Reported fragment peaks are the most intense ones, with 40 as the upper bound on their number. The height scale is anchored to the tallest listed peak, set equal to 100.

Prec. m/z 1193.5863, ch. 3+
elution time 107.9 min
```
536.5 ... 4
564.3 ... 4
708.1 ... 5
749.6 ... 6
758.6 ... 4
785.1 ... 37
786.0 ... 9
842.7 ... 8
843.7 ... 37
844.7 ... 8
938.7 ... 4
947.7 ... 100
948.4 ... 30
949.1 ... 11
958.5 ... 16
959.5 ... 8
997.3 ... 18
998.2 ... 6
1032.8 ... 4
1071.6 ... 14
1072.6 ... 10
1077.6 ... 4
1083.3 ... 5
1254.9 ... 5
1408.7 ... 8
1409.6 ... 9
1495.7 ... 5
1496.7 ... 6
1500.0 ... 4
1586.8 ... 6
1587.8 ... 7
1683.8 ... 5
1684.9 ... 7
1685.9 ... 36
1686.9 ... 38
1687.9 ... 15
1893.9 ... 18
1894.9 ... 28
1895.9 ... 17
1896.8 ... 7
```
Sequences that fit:
1) [+304.2071]-EFDYVIN[+0.9840]DLTAVPISTSPEEDSTWEFLR - moderate, 80%
Measured neutral mass: 3577.737 Da
Assigned peaks: y16²⁺ = 947.7; b12 isotope = 1686.9; b12²⁺ = 843.7; b12 = 1685.9; b14²⁺ = 948.4; y16 = 1893.9; y17²⁺ = 997.3; b5 = 958.5; b6 = 1071.6; b6 isotope = 1072.6; y14²⁺ = 842.7; b5 isotope = 959.5; y11 = 1408.7; b11 isotope = 1587.8; b11 = 1586.8; y12 isotope = 1496.7; y12 = 1495.7; y19²⁺ = 1083.3; b9²⁺ = 708.1; y14 = 1683.8; y4 = 564.3; b10²⁺ = 758.6; y18²⁺ = 1032.8

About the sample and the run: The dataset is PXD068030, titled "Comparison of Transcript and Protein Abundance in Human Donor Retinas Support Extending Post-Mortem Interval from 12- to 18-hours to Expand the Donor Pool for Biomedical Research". The material is from Homo sapiens. Conditions of this sample: material: retina (macular punch inferior to fovea); mixed in multiplex: post-mortem interval 12 h and 18 h, 7 donors; fraction: high pH fraction 22% acetonitrile. Cleavage enzyme: trypsin. Fragmentation by CID; spectra measured on Orbitrap Eclipse. The fragment scans are low resolution (about ±0.5 m/z).